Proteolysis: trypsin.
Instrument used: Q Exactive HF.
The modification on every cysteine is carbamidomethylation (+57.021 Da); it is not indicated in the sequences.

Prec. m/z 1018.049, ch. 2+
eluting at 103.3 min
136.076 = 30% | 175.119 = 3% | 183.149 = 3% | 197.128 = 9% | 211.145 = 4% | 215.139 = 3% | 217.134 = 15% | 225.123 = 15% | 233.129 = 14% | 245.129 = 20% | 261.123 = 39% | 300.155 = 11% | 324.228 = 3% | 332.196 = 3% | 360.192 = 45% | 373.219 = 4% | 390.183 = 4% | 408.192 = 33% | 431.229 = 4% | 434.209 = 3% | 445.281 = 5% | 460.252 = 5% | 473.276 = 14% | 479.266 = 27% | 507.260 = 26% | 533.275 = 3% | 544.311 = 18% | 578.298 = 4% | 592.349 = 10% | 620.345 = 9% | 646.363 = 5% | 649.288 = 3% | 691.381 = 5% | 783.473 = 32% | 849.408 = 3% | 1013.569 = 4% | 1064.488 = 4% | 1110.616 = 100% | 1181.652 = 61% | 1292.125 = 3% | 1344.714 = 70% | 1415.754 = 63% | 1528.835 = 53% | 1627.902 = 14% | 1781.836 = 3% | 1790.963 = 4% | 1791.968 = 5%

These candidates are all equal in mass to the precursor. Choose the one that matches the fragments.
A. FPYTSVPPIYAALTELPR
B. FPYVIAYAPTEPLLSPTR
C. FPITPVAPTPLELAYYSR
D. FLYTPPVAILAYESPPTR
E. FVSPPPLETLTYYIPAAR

B, sequence FPYVIAYAPTEPLLSPTR. Matched b and y ion counts: 5 for A, 17 for B, 3 for C, 3 for D and 2 for E.

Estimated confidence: 99%
Explained peaks:
Y immonium	136.08
y1+	175.12
internal PL-CO	183.15
internal PL	211.15
a2+	217.13
internal PY-CO	233.13
b2+	245.13
internal PY	261.12
internal PLL	324.23
internal PYV	360.19
y3+	373.22
b3-H2O+	390.18
b3+	408.19
y4+	460.25
internal PYVI	473.28
a4+	479.27
b4+	507.26
internal PYVIA	544.31
a5+	592.35
b5+	620.35
b6+	691.38
y7+	783.47
y9+	1013.57
y10+	1110.62
y11+	1181.65
y12+	1344.71
y13+	1415.75
y14+	1528.84
y15+	1627.90
y16+	1790.96
y16+ iso1	1791.97